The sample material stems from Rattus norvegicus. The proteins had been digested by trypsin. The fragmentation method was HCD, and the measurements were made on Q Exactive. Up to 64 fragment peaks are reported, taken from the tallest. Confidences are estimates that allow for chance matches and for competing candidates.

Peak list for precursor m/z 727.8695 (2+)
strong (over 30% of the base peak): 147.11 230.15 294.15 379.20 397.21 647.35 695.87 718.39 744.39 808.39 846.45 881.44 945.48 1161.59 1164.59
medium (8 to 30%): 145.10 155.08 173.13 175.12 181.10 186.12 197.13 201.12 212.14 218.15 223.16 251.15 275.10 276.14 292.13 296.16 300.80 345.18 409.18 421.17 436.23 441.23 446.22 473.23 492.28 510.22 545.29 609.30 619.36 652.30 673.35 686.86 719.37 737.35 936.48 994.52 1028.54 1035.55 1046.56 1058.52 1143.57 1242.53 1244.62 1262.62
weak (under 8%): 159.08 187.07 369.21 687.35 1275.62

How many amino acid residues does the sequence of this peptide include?
Peptide length = 13 residues.

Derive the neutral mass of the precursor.
Neutral mass = 2 × (m/z − 1.00728) = 1453.724 Da.

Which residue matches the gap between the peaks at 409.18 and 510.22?
A difference of 101.04 is observed; it matches threonine (T), residue mass 101.05.

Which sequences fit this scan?
[Gln->pyro-Glu]-QIATLHAQVTDM[Oxidation]K [very strong, 99%]

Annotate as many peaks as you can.
147.11	y1
173.13	int VT-CO
197.13	a2
201.12	int VT
223.16	int LH-CO
230.15	y2-CH4SO
251.15	int LH
276.14	y2-H2O
294.15	y2
296.16	b3
345.18	y3-CH4SO
369.21	a4
379.20	b4-H2O
397.21	b4
409.18	y3
436.23	int HAQV
441.23	y8-CH4SO^2+
446.22	y4-CH4SO
473.23	y8^2+
492.28	b5-H2O
510.22	y4
545.29	y5-CH4SO
609.30	y5
619.36	a6
647.35	b6
673.35	y6-CH4SO
695.87	precursor-CH4SO^2+
718.39	b7
737.35	y6
744.39	y7-CH4SO
808.39	y7
846.45	b8
881.44	y8-CH4SO
1046.56	b10
1058.52	y9
1143.57	b11-H2O
1161.59	b11
1244.62	b12-CH4SO
Probable second peptide in the scan: YQEVTNNLEFAK [z=2] - y2 218.15, b2 292.13, b3 421.17, y8 936.48, y9 1035.55, y10 1164.59